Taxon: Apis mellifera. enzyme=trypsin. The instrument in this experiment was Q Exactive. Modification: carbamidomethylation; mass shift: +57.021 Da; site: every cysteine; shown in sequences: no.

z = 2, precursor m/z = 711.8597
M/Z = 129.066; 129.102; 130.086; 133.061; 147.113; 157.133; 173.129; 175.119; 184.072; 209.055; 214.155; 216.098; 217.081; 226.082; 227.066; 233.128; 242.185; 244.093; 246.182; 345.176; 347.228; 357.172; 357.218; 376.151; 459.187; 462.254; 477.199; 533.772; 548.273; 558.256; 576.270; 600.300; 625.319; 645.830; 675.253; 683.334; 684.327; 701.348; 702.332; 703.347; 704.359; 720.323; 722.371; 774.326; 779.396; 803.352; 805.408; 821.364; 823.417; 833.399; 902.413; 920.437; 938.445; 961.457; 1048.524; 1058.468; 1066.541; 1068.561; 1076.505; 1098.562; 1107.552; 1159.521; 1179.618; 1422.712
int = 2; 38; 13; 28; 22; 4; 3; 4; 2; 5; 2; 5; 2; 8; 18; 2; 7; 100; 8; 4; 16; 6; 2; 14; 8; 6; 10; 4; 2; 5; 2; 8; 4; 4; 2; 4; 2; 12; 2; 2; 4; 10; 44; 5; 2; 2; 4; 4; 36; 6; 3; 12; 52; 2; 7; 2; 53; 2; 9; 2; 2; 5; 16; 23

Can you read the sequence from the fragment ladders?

Neutral mass 1421.705 Da (precursor m/z 711.8597, 2+).

y ions, from the C-terminus, starting at water plus a proton (19.018):
y1 147.113: +128.095 = K
y2 246.182: +99.069 = V
y3 347.228: +101.046 = T
y4 462.254: +115.026 = D
y5 625.319: +163.065 = Y
y6 722.371: +97.052 = P
y7 823.417: +101.046 = T
y8 938.445: +115.028 = D
y9 1066.541: +128.096 = K
y10 1179.618: +113.077 = L/I
MH+ exceeds the last y ion by 243.09, corresponding to possibly D + Q, or E + N, or G + W

b ions in order from the N-terminus, measured from a proton (1.007):
b2 244.093: +243.086 = possibly D + Q, or E + N, or G + W
b3 357.172: +113.079 = L/I
b5 600.300: +243.128 = possibly D + K, or R + S
b6 701.348: +101.048 = T
b8 961.457: +260.109 = possibly L/I + M(+15.99), or P + Y

Together the steps give [243.086 Da]LKDTPYDTVK, with each open stretch written as its mass. L stands for leucine or isoleucine, which have the same mass.

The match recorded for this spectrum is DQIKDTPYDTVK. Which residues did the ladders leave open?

- DQ: calculated 243.086, observed 243.086
The whole peptide comes to 1421.704 Da, against 1421.705 measured.

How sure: confident
Fragment annotation:
y(1)-H2O 129.102
y(1)-NH3 130.086
y(1) 147.113
a(2) 216.098
internal-DT 217.081
b(2)-H2O 226.082
b(2)-NH3 227.066
internal-IK 242.185
b(2) 244.093
y(2) 246.182
internal-KDT 345.176
y(3) 347.228
b(3) 357.172
internal-PYD 376.151
y(4) 462.254
internal-DTPY 477.199
y(9)^2 533.772
internal-PYDTV 576.270
b(5) 600.300
y(5) 625.319
y(11)-NH3^2 645.830
b(6)-H2O 683.334
b(6)-NH3 684.327
b(6) 701.348
precursor-NH3^2 703.347
y(6)-H2O 704.359
y(6) 722.371
y(7)-H2O 805.408
y(7) 823.417
y(8)-H2O 920.437
y(8) 938.445
b(8) 961.457
y(9)-H2O 1048.524
b(9)-H2O 1058.468
y(9) 1066.541
b(10)-H2O 1159.521
y(10) 1179.618
precursor 1422.712